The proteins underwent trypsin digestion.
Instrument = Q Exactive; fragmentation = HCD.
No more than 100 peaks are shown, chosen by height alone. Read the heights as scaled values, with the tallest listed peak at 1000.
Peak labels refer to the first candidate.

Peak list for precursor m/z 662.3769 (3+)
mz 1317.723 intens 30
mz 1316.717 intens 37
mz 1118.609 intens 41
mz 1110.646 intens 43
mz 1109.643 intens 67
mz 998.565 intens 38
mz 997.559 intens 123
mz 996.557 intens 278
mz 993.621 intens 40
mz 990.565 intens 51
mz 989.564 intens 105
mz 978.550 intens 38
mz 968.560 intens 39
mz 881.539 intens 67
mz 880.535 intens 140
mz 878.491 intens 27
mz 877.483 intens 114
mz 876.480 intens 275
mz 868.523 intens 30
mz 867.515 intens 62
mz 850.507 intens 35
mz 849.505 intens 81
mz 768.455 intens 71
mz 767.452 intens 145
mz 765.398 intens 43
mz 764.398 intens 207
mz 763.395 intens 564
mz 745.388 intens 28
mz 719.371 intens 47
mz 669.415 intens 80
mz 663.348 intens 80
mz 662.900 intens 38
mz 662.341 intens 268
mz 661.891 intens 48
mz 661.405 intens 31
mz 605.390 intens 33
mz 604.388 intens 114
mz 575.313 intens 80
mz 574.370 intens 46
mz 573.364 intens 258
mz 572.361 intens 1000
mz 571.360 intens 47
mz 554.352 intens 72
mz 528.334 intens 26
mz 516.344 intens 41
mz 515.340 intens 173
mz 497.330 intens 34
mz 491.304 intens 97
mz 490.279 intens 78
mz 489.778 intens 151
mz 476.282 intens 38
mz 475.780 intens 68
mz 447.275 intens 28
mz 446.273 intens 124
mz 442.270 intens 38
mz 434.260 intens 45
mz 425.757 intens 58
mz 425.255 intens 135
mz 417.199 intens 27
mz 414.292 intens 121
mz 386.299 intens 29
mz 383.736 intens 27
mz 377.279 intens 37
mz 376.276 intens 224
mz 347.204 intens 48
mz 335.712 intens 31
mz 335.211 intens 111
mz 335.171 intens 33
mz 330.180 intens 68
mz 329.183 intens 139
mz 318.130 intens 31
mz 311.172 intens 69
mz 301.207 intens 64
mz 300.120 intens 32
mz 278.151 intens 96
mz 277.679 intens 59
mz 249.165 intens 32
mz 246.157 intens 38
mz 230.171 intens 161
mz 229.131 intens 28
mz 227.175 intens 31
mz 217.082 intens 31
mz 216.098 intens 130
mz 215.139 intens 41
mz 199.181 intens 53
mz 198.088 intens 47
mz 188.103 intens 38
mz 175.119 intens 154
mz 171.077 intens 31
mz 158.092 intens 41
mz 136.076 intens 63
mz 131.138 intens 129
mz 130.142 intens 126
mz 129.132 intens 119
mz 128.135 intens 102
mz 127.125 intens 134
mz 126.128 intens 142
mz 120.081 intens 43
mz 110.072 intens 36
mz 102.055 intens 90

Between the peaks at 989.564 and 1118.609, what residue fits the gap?
The residue mass of glutamate (E) is 129.043, which matches the gap of 129.045.

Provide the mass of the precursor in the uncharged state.
Take the m/z, subtract 1.00728, multiply what remains by 3, and you get 1984.109 Da.

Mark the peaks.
[(102.055, "E immonium"), (126.128, "tag reporter"), (127.125, "tag reporter"), (128.135, "tag reporter"), (129.132, "tag reporter"), (130.142, "tag reporter"), (131.138, "tag reporter"), (158.092, "y(1)-17"), (175.119, "y(1)"), (199.181, "int LI-28"), (215.139, "int IT"), (217.082, "int SE"), (227.175, "int LI"), (229.131, "y(2)-17"), (230.171, "cleaved tag"), (246.157, "y(2)"), (300.120, "int TSE-18"), (301.207, "b(1)"), (318.130, "int TSE"), (330.180, "y(3)-17"), (347.204, "y(3)"), (386.299, "a(2)"), (414.292, "b(2)"), (417.199, "int TSEV"), (446.273, "y(4)"), (447.275, "y(4) iso1"), (497.330, "b(3)-18"), (515.340, "b(3)"), (516.344, "b(3) iso1"), (554.352, "b(4)-18"), (572.361, "b(4)"), (573.364, "b(4) iso1"), (574.370, "b(4) iso2"), (575.313, "y(5)"), (669.415, "b(5)"), (745.388, "y(7)-18"), (763.395, "y(7)"), (764.398, "y(7) iso1"), (765.398, "y(7) iso2"), (849.505, "b(7)-18"), (850.507, "b(7)-18 iso1"), (867.515, "b(7)"), (868.523, "b(7) iso1"), (876.480, "y(8)"), (877.483, "y(8) iso1"), (878.491, "y(8) iso2"), (968.560, "a(8)"), (978.550, "b(8)-18"), (989.564, "y(9)"), (990.565, "y(9) iso1"), (996.557, "b(8)"), (997.559, "b(8) iso1"), (998.565, "b(8) iso2"), (1109.643, "b(9)"), (1110.646, "b(9) iso1"), (1118.609, "y(10)"), (1316.717, "y(12)"), (1317.723, "y(12) iso1")]

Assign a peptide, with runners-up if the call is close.
[+229.1629]-AITGPPTELITSEVTAR
Chance of being right: 99%